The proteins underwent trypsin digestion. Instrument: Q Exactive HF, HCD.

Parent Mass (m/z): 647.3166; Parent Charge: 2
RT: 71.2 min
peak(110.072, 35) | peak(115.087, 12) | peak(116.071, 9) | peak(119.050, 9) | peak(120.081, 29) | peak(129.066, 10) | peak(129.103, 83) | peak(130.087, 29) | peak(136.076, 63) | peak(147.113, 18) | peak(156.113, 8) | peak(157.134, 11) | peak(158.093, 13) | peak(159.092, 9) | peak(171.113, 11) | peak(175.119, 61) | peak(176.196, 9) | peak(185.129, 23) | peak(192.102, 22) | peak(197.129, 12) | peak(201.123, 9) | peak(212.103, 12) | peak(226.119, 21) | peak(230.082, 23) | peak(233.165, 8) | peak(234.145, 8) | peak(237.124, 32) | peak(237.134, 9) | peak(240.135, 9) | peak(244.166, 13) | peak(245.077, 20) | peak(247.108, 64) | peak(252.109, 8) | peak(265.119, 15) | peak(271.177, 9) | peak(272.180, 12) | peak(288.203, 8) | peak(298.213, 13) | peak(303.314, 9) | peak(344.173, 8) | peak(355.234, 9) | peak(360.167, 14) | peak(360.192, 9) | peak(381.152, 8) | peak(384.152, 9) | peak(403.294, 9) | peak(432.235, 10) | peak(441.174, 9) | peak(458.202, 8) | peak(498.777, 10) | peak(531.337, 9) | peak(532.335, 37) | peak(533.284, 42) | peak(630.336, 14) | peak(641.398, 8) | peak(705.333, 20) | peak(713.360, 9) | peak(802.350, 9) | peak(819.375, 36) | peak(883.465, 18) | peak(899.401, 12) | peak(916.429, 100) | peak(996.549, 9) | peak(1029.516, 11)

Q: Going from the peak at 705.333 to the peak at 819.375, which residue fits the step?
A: Gap of 114.042 observed, consistent with residue mass 114.043 for asparagine (N).

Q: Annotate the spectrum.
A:
136.076	Y immonium
158.093	y1-NH3
159.092	W immonium
175.119	y1
212.103	internal-PN
237.124	a2
247.108	b2-H2O
265.119	b2
344.173	y2-NH3
360.192	b3-H2O
384.152	internal-PNGD
432.235	y3
533.284	y4
705.333	y6
802.350	y7-NH3
819.375	y7
899.401	y8-NH3
916.429	y8
1029.516	y9

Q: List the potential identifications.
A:
- YTLPNGDTAWR, very strong, 99%

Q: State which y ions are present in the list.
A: y1, y3, y4, y6, y7, y8 and y9.

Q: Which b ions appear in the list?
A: b2.